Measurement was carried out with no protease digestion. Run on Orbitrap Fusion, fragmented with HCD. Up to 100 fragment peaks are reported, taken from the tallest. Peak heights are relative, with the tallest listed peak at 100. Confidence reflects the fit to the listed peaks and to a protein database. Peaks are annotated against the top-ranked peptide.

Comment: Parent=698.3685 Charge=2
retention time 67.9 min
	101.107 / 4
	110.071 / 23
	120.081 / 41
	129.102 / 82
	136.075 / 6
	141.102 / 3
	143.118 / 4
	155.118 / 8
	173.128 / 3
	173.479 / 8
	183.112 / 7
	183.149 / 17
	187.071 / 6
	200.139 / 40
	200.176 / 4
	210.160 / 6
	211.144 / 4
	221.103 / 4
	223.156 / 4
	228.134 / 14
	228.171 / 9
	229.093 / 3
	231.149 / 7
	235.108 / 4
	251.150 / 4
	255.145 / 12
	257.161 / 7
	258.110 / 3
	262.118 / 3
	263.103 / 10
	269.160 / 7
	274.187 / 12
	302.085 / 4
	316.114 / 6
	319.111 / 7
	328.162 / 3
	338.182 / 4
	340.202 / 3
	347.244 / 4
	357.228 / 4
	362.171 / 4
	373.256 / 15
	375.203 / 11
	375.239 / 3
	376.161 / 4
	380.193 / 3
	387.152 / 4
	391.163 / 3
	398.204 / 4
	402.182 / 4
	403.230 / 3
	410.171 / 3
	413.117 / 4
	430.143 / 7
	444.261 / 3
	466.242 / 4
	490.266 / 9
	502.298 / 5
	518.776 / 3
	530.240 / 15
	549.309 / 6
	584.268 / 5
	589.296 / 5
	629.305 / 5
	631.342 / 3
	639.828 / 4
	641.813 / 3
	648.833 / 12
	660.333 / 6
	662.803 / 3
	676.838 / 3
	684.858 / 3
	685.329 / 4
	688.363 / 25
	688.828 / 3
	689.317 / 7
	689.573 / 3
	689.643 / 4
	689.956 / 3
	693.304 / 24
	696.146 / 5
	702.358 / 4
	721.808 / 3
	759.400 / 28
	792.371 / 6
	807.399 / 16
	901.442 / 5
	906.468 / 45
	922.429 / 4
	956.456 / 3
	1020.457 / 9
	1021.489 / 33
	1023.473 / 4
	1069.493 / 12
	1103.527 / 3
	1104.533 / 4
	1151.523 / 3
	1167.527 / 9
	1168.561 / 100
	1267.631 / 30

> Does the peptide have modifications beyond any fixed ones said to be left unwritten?
The answer is no.

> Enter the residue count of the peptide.
The peptide is 12 residues long.

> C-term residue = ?
V, valine.

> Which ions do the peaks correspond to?
y2 +RV = 274.19; y3 +V = 373.26; y4 +E = 502.30; y5 +E = 631.34; y6 +G = 688.36; y7 +A = 759.40; y8 +F = 906.47; y9 +D = 1021.49; y10 +F = 1168.56; y11 +V = 1267.63; b2 +KV = 228.17; b3 +F = 375.24; b4 +D = 490.27; b9 = 1023.47; b11++ +VR = 639.83; y2-NH3 = 257.16; b2-H2O = 210.16; b2-NH3 = 211.14; b3-H2O = 357.23; b10-H2O = 1104.53; a1 = 101.11; a2 = 200.18; a3 = 347.24; GE internal = 187.07; FD-CO internal = 235.11; AGE internal = 258.11; FD internal = 263.10; GEE internal = 316.11; VFD internal = 362.17; AGEE internal = 387.15; DFAG internal = 391.16; FDF internal = 410.17; imm(F) = 120.08

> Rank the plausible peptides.
  KVFDFAGEEVRV	99%

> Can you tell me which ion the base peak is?
The peak at m/z 1168.561 is assigned to y10, which represents the last 10 residues (FDFAGEEVRV), charge 1+.